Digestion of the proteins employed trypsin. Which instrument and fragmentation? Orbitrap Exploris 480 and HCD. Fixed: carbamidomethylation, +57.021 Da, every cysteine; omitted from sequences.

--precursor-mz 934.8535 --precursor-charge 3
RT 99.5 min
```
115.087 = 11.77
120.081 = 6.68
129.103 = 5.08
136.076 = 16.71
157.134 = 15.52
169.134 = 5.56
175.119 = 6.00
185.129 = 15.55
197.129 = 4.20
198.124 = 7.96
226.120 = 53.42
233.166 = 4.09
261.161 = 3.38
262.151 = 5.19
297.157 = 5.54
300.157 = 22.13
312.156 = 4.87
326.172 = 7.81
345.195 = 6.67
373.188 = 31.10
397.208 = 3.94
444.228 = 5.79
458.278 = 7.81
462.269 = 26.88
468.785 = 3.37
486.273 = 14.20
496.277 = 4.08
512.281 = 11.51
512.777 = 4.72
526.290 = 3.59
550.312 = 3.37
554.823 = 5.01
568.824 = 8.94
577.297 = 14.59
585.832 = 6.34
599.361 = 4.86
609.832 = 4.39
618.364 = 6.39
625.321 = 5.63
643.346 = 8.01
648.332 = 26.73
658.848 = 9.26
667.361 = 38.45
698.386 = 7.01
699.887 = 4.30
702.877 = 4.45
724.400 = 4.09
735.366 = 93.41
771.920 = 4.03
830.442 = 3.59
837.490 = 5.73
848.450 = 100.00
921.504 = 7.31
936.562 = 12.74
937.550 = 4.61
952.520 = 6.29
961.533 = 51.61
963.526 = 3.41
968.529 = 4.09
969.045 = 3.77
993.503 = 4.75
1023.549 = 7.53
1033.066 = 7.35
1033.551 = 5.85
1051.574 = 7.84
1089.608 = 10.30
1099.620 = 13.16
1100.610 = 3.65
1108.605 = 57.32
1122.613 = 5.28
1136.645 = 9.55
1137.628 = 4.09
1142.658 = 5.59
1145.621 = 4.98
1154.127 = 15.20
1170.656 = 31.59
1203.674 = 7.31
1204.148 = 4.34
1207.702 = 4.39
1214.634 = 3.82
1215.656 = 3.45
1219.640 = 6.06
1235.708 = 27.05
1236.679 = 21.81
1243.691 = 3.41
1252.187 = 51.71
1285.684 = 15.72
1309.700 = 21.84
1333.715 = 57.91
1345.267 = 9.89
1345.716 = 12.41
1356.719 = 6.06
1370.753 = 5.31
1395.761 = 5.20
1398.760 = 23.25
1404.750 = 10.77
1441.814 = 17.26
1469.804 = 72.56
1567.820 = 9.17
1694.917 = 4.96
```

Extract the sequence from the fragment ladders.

With a charge of 3+, the precursor at m/z 934.8535 amounts to 2801.539 Da as a neutral molecule.

For the y series, read from the C-terminus and start from water plus a proton (19.018):
y1 175.119: +156.101 = R
y2 262.151: +87.032 = S
y4 462.269: +200.118 = a mass that would fit L/I + S, or T + V
y5 577.297: +115.028 = D
y6 648.332: +71.035 = A
y7 735.366: +87.034 = S
y8 848.450: +113.084 = L/I
y9 961.533: +113.083 = L/I
y10 1108.605: +147.072 = F
y12 1333.715: +225.110 = a mass that would fit P + Q
y13 1404.750: +71.035 = A
y14 1567.820: +163.070 = Y
Last y ion to whole peptide (MH+): 1234.73 = unidentified residues

The b series is read from the N-terminus and starts from a proton (1.007):
b2 185.129: +184.122 = a mass that would fit A + L/I
b3 300.157: +115.028 = D
b4 397.208: +97.051 = P
b5 496.277: +99.069 = V
b6 625.321: +129.044 = E
b? 1023.549: +398.228 = unidentified residues
b? 1136.645: +113.096 = L/I
b? 1235.708: +99.063 = V
b? 1398.760: +163.052 = Y
b? 1469.804: +71.044 = A
b? 1694.917: +225.113 = a mass that would fit P + Q

That gives [gap 184.122]DPVE[gap 398.228]LVYA[gap 225.113]FLLSAD[gap 200.118]SR; these steps do not settle the rest. Mass does not tell L from I, so L stands for either.

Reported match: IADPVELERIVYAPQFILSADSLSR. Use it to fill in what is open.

184.122 Da is IA, whose residues add up to 184.121.
398.228 Da is LER, whose residues add up to 398.228.
225.113 Da is PQ, whose residues add up to 225.111.
200.118 Da is SL, whose residues add up to 200.116.
The peptide's calculated mass is 2801.496 Da.

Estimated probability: 90%
What each peak is: 120.081 = imm F, 136.076 = imm Y, 157.134 = a2, 169.134 = int PV-CO, 175.119 = y1, 185.129 = b2, 197.129 = int PV, 198.124 = int PQ-CO, 226.120 = int PQ, 233.166 = int FI-CO, 261.161 = int FI, 262.151 = y2, 297.157 = int APQ, 300.157 = b3, 312.156 = int DPV, 326.172 = int PVE, 373.188 = int PQF, 397.208 = b4, 444.228 = int APQF, 462.269 = y4, 486.273 = int PQFI, 496.277 = b5, 512.281 = b9 2+, 568.824 = b10 2+, 577.297 = y5, 599.361 = int PQFIL, 625.321 = b6, 648.332 = y6, 658.848 = y12-NH3 2+, 667.361 = y12 2+, 699.887 = b12 2+, 702.877 = y13 2+, 724.400 = int PVELER, 735.366 = y7, 830.442 = y8-H2O, 848.450 = y8, 921.504 = b16 2+, 961.533 = y9, 968.529 = y17 2+, 969.045 = b17-H2O 2+, 1023.549 = b9, 1033.066 = y18 2+, 1089.608 = y19 2+, 1108.605 = y10, 1136.645 = b10, 1145.621 = y20-NH3 2+, 1154.127 = y20 2+, 1203.674 = y21 2+, 1207.702 = a11, 1214.634 = b22 2+, 1219.640 = y11-NH3, 1235.708 = b11, 1252.187 = y22 2+, 1309.700 = y23 2+, 1333.715 = y12, 1398.760 = b12, 1404.750 = y13, 1441.814 = a13, 1469.804 = b13, 1567.820 = y14, 1694.917 = b15